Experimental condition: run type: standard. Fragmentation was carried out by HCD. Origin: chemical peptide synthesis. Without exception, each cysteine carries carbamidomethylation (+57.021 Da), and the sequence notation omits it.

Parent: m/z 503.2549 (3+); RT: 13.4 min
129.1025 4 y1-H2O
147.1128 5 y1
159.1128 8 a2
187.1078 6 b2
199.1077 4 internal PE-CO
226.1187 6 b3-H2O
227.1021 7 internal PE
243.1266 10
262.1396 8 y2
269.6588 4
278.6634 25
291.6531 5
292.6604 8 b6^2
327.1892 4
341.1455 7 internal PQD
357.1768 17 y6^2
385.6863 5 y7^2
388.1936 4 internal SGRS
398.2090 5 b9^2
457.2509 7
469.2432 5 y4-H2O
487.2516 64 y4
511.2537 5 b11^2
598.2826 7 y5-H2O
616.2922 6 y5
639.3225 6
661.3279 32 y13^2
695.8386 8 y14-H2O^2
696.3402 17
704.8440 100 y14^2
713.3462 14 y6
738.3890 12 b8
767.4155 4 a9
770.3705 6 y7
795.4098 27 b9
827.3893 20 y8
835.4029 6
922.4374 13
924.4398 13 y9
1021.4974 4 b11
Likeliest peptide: VSGRSPPGGPEPQDK
Confidence: 99%
Other contenders: none in contention
Mods: none; Molecular formula: C63H102N20O23; Precursor error: +0.1 ppm; Explained intensity: 81%; Backbone bonds with an ion: 10 of 14; Measured neutral mass: 1506.743 Da